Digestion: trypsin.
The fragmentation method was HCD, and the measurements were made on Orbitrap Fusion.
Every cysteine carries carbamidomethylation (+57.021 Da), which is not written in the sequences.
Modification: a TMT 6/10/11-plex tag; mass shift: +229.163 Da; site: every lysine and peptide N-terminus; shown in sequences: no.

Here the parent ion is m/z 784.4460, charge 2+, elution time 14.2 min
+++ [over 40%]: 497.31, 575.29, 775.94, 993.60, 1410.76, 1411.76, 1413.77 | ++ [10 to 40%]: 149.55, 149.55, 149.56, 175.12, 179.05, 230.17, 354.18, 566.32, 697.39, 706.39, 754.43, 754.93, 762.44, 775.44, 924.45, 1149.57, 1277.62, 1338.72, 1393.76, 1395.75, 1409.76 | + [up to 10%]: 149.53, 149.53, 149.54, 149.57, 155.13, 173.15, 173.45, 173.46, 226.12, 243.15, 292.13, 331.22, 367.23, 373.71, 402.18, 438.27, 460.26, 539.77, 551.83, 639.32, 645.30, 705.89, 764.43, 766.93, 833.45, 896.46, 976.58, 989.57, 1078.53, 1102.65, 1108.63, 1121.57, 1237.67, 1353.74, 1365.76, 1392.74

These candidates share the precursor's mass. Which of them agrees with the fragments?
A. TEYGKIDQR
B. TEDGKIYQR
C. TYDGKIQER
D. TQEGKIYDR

B
Tally of matched b and y ions: 7 for A, 12 for B, 5 for C and 5 for D.

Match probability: 99%
Fragment annotation: y1 (175.12), cleaved tag (230.17), b1 (331.22), b2 (460.26), y6++ (497.31), b6++ (551.83), b3 (575.29), b8++ (697.39), precursor-H2O++ (775.44), precursor-NH3++ (775.94), y6-NH3 (976.58), b5 (989.57), y6 (993.60), b6 (1102.65), y7 (1108.63), y8 (1237.67)